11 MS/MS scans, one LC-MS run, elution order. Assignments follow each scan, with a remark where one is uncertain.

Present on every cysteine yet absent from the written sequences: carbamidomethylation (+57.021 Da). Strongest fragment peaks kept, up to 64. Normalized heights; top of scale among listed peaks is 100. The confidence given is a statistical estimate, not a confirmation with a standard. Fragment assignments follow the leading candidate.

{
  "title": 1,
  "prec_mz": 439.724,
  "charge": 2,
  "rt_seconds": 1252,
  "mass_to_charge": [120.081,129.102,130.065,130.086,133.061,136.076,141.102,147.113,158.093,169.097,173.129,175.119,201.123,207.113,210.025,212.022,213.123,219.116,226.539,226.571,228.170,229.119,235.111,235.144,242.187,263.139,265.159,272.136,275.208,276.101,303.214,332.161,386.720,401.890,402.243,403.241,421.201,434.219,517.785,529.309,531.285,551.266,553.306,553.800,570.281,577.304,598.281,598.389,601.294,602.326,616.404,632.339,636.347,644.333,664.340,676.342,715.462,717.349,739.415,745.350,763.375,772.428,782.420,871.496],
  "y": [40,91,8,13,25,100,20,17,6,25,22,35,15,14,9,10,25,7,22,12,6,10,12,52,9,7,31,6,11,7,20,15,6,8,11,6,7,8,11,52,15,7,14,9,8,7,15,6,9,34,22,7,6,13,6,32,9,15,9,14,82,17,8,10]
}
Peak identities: none made
Peptide call: no peptide assigned

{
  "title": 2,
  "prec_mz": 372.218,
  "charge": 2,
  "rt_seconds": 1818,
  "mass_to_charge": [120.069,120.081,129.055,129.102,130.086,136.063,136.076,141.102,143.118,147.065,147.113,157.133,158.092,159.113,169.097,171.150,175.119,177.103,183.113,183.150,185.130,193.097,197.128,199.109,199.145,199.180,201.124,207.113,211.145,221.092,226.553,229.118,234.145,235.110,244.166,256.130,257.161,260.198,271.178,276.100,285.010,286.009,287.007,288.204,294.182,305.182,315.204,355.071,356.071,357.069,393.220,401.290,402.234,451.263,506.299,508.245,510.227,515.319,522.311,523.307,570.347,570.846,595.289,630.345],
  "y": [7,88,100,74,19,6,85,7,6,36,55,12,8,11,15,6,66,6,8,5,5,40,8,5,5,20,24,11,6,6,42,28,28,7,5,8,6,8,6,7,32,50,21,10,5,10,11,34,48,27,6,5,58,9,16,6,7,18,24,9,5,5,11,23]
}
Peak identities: {"147.113": "y1", "234.145": "y2", "305.182": "y3", "402.234": "y4", "515.319": "y5", "630.345": "y6", "229.118": "b2", "129.102": "y1-H2O", "130.086": "y1-NH3", "201.124": "a2"}
Peptide call: IDLPASK
Match confidence: 0.95
Next best: none
Modifications: none | Theoretical neutral mass: 742.4225 Da | Matched intensity: 25% | Backbone bonds with an ion: 6 of 6

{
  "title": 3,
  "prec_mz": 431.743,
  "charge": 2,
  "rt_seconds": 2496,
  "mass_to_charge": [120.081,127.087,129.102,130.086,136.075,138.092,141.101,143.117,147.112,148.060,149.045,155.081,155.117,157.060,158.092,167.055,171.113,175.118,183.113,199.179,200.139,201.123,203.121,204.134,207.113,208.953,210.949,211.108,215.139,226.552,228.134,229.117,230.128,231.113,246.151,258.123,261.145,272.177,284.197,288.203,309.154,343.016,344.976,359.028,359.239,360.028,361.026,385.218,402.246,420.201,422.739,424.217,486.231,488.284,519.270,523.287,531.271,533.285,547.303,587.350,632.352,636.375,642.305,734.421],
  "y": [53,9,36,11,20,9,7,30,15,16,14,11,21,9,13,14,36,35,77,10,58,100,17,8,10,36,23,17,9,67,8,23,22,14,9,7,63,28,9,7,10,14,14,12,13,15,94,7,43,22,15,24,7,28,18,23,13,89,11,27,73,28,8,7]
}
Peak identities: {"175.118": "y1", "359.239": "y3", "488.284": "y4", "587.350": "y5", "734.421": "y6", "158.092": "y1-NH3", "258.123": "b2-H2O", "486.231": "b4-H2O", "422.739": "prec-H2O++", "120.081": "imm. F"}
Peptide call: QFVEIAR
Match confidence: 0.90
Next best: none
Modifications: none | Theoretical neutral mass: 861.4709 Da | Matched intensity: 13% | Backbone bonds with an ion: 5 of 6

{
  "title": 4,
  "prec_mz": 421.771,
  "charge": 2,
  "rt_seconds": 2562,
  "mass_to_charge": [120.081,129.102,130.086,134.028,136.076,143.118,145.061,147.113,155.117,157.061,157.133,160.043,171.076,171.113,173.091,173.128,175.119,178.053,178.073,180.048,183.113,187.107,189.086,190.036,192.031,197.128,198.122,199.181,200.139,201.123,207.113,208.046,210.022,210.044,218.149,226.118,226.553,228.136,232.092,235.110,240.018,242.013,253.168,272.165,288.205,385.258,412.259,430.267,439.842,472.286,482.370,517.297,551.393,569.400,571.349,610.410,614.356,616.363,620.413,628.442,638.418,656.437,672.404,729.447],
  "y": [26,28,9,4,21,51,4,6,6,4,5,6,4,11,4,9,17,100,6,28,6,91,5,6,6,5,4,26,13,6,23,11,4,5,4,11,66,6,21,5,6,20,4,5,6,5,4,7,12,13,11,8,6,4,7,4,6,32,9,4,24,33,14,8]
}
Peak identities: none made
Peptide call: unassigned

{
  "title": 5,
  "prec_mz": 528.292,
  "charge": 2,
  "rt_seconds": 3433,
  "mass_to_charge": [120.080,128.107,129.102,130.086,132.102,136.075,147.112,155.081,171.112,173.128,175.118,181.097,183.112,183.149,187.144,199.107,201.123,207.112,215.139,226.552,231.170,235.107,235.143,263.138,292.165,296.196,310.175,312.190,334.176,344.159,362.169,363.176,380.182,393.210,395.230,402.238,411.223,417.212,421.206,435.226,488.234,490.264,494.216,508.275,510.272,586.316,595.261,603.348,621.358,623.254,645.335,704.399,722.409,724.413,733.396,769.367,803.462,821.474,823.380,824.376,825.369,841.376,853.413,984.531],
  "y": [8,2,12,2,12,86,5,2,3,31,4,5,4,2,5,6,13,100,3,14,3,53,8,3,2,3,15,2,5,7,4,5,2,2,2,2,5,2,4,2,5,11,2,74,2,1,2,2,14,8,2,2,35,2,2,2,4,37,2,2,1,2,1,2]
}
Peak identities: none made
Peptide call: unidentified

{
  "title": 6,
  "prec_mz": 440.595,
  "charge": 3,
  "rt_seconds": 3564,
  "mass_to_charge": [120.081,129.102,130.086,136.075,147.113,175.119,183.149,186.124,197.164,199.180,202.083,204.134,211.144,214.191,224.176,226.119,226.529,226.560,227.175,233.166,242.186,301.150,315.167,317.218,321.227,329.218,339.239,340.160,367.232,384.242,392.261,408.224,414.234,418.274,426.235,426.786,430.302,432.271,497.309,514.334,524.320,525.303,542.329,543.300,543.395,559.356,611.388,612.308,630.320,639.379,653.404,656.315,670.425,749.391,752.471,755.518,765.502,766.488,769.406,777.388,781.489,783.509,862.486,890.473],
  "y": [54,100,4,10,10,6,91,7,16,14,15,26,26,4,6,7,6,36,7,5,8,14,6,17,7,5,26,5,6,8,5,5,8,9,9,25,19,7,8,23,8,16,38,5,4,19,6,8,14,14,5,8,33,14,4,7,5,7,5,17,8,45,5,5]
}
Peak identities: {"147.113": "y1", "204.134": "y2", "317.218": "y3", "430.302": "y4", "630.320": "b6", "777.388": "b7", "890.473": "b8", "129.102": "y1-H2O", "130.086": "y1-NH3", "186.124": "y2-H2O", "612.308": "b6-H2O", "749.391": "a7", "120.081": "imm. F"}
Peptide call: LRSEGSFILLGK
Match confidence: 0.98
Next best: none
Modifications: none | Theoretical neutral mass: 1318.7609 Da | Matched intensity: 30% | Backbone bonds with an ion: 6 of 11

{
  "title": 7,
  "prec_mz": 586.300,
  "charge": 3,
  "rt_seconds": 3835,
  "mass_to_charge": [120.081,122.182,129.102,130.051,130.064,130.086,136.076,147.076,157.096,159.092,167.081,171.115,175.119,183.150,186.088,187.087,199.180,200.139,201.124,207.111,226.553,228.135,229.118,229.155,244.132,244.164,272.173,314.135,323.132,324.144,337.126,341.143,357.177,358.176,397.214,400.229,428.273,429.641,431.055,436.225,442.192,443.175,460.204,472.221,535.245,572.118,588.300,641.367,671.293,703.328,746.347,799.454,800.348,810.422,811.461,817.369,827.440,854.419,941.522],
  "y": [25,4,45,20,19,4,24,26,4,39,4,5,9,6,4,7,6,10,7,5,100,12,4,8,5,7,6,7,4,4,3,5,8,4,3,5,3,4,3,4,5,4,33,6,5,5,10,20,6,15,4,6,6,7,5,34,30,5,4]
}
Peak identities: none made
Peptide call: no peptide assigned

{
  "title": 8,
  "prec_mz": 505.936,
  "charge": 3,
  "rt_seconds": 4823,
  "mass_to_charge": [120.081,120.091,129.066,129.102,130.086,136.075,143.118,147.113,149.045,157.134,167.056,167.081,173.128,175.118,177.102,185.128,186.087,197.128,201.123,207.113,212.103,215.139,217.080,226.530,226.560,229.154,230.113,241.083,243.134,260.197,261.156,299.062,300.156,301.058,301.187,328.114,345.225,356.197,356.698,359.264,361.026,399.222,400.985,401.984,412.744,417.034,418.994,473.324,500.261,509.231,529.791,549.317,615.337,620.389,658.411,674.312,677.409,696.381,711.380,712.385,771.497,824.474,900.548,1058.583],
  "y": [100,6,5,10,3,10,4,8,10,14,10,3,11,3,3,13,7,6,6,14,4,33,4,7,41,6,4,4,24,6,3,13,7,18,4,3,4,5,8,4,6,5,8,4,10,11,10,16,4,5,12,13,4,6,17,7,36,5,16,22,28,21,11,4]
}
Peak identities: {"147.113": "y1", "473.324": "y4", "620.389": "y5", "677.409": "y6", "824.474": "y7", "412.744": "y7++", "1058.583": "y9", "529.791": "y9++", "129.102": "y1-H2O", "130.086": "y1-NH3", "241.083": "b2-NH3", "328.114": "b3-NH3", "674.312": "b6-H2O", "230.113": "a2", "500.261": "prec-NH3+++", "120.081": "imm. F"}
Peptide call: QESLSFFGFGIRK
Match confidence: 0.98
Next best: none
Modifications: none | Theoretical neutral mass: 1514.7882 Da | Matched intensity: 34% | Backbone bonds with an ion: 6 of 12

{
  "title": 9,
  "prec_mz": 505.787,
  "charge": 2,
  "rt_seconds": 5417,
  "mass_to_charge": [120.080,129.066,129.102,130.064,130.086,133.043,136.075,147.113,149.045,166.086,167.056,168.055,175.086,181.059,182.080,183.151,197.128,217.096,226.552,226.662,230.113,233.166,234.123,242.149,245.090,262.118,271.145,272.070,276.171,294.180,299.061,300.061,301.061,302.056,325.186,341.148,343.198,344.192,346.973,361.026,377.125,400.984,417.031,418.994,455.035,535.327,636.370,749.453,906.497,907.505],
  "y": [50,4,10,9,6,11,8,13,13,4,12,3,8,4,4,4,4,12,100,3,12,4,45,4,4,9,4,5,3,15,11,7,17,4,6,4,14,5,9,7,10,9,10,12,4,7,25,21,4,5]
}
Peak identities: {"147.113": "y1", "294.180": "y2", "535.327": "y4", "636.370": "y5", "749.453": "y6", "262.118": "b2", "129.102": "y1-H2O", "130.086": "y1-NH3", "276.171": "y2-H2O", "245.090": "b2-NH3", "234.123": "a2", "325.186": "int. LTQ-H2O", "343.198": "int. LTQ", "120.080": "imm. F"}
Peptide call: NFLTQIFK
Match confidence: 0.90
Next best: none
Modifications: none | Theoretical neutral mass: 1009.5597 Da | Matched intensity: 40% | Backbone bonds with an ion: 5 of 7

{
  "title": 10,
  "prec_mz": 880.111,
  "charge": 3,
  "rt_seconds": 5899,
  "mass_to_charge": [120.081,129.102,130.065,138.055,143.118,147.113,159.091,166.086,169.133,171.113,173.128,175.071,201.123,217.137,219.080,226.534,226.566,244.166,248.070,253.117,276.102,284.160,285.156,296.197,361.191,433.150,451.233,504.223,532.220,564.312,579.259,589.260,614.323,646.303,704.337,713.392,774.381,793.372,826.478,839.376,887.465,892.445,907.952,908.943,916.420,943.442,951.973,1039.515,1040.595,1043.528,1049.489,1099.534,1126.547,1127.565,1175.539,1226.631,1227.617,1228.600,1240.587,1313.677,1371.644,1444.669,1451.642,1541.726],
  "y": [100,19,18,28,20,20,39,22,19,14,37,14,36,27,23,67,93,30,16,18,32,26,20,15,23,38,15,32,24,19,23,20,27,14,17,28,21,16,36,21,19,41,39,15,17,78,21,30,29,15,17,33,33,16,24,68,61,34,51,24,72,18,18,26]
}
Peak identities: {"147.113": "y1", "244.166": "y2", "614.323": "y5", "713.392": "y6", "826.478": "y7", "1040.595": "y9", "704.337": "b6", "916.420": "b8", "1175.539": "b11", "1451.642": "b13", "129.102": "y1-H2O", "579.259": "b11-H2O++", "120.081": "imm. F"}
Peptide call: DGLRDFPDGTTFEFTILVQNQPK
Match confidence: 0.90
Next best: none
Modifications: none | Theoretical neutral mass: 2637.3075 Da | Matched intensity: 20% | Backbone bonds with an ion: 10 of 22

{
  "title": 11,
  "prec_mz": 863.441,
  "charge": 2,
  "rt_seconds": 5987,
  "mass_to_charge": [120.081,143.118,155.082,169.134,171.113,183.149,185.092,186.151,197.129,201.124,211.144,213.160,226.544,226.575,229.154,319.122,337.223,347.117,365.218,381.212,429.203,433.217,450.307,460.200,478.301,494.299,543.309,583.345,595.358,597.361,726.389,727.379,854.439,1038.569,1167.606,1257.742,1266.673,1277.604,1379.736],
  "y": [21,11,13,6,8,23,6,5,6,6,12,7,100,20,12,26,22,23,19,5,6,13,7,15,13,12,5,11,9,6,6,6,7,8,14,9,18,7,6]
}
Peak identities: {"726.389": "y6", "854.439": "y7", "1038.569": "y9", "1167.606": "y10", "1266.673": "y11", "1379.736": "y12", "347.117": "b2", "460.200": "b3", "319.122": "a2", "120.081": "imm. F"}
Peptide call: CWLVEAIQMFTSLK
Match confidence: 0.90
Next best: none
Modifications: only the fixed ones | Theoretical neutral mass: 1724.8630 Da | Matched intensity: 27% | Backbone bonds with an ion: 6 of 13

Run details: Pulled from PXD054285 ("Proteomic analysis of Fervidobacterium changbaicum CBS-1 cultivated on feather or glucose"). In terms of species, the sample is from Fervidobacterium changbaicum. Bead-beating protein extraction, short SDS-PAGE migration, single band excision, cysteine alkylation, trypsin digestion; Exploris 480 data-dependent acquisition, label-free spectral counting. Sample details: strain: CBS-1; genome: CP026721. Proteolysis: trypsin. Measured on Orbitrap Exploris 480.